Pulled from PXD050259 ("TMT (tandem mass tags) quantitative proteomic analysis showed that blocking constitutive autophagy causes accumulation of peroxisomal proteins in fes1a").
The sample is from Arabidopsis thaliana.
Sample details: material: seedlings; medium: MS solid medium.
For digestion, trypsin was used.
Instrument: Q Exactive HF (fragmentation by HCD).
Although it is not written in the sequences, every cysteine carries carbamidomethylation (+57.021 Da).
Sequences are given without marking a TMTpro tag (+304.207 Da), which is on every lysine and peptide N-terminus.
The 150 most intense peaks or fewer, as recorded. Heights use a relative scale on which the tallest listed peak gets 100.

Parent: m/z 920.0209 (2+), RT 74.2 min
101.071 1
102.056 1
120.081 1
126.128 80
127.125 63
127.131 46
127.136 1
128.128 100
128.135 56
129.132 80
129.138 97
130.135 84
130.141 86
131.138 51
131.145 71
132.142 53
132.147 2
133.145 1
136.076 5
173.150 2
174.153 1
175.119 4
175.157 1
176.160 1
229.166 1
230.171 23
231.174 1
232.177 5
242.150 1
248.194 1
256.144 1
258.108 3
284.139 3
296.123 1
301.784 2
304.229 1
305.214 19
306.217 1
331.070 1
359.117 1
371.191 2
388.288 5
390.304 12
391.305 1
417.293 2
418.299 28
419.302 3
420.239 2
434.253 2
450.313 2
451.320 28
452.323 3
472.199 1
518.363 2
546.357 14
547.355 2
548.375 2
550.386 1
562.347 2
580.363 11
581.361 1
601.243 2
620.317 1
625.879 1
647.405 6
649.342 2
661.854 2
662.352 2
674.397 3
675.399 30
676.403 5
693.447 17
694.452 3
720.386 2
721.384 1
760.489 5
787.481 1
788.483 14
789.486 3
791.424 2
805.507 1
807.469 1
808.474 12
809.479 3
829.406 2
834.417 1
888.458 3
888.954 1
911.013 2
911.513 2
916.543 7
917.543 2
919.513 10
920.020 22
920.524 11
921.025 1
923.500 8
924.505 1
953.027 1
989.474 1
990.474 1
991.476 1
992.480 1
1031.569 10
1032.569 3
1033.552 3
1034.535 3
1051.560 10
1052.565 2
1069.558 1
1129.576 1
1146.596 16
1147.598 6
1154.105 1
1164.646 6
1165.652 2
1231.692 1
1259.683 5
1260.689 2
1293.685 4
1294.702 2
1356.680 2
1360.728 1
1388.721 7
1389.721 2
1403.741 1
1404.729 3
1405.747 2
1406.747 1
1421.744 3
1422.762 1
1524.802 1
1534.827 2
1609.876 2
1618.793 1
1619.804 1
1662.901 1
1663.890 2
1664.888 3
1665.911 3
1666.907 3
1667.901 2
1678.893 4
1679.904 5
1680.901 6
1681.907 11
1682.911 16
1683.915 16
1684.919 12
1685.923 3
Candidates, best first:
* LQEIQDDLEK 99%
Modifications: only the fixed ones
Calculated mass: 1838.0282 Da
Precursor error: -0.5 ppm
Bond coverage: 9 of 9
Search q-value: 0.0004
Stretches of unproven order: none
Peak assignments:
ion	m/z
y1	451.320
y2	580.363
y3	693.447
y4	808.474
y5	923.500
y6	1051.560
y7	1164.646
y8	1293.685
y9	1421.744
b1	418.299
b2	546.357
b3	675.399
b4	788.483
b5	916.543
b6	1031.569
b7	1146.596
b8	1259.683
b9	1388.721
y2-H2O	562.347
y6-H2O	1033.552
y6-NH3	1034.535
y9-H2O	1403.741
y9-NH3	1404.729
b7-NH3	1129.576
a1	390.304
a2	518.363
a3	647.405
a4	760.489
a8	1231.692
a9	1360.728
p-H2O^2	911.013
p^2	920.020
internal IQ	242.150
internal QE	258.108
internal QDD	359.117
internal QEI	371.191
imm. Q	101.071
imm. E	102.056
whole tag	305.214
tag reporter	126.128
tag reporter	127.125
tag reporter	127.131
tag reporter	127.136
tag reporter	128.128
tag reporter	128.135
tag reporter	129.132
tag reporter	129.138
tag reporter	130.135
tag reporter	130.141
tag reporter	131.138
tag reporter	131.145
tag reporter	132.142
tag reporter	132.147
tag reporter	133.145
whole tag+i	306.217
a1+i	391.305
b1+i	419.302
y1+i	452.323
y2+i	581.361
b3+i	676.403
y3+i	694.452
b4+i	789.486
y4+i	809.479
p-H2O^2+i	911.513
b5+i	917.543
p^2+i	920.524
p^2+2i	921.025
y5+i	924.505
b6+i	1032.569
y6+i	1052.565
b7+i	1147.598
y7+i	1165.652
b8+i	1260.689
b9+i	1389.721